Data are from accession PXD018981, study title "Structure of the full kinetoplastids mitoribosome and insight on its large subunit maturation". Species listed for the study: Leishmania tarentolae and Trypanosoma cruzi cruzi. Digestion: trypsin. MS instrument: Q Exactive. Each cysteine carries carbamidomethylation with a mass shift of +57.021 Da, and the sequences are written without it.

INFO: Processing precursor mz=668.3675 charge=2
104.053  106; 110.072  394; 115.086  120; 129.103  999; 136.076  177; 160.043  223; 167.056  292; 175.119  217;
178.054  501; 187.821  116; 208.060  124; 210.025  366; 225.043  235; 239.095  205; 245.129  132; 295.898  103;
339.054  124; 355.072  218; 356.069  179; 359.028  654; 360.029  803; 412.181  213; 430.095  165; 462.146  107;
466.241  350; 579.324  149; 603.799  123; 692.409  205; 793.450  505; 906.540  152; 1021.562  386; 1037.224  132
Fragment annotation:
m/z 175.119: y1
m/z 466.241: y4
m/z 579.324: y5
m/z 692.409: y6
m/z 793.450: y7
m/z 906.540: y8
m/z 1021.562: y9
m/z 412.181: b4-H2O
Peptide call: EGKDITLIGFSR (confidence 0.99)
Elemental formula: C59H98N16O19
Calculated mass: 1334.7194 Da
Error: +0.8 ppm
Explained intensity: 25%
Bond coverage: 7 of 11
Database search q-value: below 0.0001
Organism: Leishmania tarentolae
Stretches of unproven order: E1-K3, G9-S11